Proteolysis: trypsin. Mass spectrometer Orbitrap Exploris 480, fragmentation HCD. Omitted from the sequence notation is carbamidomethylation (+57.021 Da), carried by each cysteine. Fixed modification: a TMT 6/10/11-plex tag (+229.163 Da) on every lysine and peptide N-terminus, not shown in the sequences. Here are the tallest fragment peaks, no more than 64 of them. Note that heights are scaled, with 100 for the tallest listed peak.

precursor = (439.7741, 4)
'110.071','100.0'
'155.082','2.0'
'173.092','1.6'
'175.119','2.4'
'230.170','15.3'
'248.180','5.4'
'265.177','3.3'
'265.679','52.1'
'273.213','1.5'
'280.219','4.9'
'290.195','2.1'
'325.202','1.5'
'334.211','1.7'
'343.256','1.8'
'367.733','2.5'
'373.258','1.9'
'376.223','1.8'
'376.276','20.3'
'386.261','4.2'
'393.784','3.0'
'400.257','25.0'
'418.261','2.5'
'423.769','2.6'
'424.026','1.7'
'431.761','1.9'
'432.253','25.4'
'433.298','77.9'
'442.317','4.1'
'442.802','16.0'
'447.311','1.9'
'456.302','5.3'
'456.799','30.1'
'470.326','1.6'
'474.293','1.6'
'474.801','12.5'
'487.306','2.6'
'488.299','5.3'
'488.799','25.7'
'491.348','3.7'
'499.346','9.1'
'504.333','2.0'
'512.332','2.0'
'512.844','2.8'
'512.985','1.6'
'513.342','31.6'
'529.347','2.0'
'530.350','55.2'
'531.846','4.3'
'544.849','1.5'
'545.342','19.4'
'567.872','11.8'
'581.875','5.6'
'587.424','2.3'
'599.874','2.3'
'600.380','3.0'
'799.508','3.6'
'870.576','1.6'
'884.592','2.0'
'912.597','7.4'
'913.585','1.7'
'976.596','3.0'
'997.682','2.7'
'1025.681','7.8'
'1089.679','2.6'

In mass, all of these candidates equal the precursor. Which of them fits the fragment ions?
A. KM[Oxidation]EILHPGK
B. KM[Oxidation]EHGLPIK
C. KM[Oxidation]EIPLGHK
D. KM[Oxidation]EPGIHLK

Option A: KM[Oxidation]EILHPGK. The number of matched b and y ions is 12 for A, 4 for B, 7 for C and 4 for D.

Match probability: 99%
Annotation: immonium H at 110.07; int PG at 155.08; tag ion at 230.17; y(3)²⁺ at 265.68; y(4)²⁺ at 334.21; b(2)²⁺ at 367.73; y(1) at 376.28; b(3)²⁺ at 432.25; y(2) at 433.30; b(4)²⁺ at 488.80; y(3) at 530.35; b(5)²⁺ at 545.34; b(1) at 587.42; b(3)-CH4SO at 799.51; b(4)-CH4SO at 912.60; b(4) at 976.60; b(5)-CH4SO at 1025.68; b(5) at 1089.68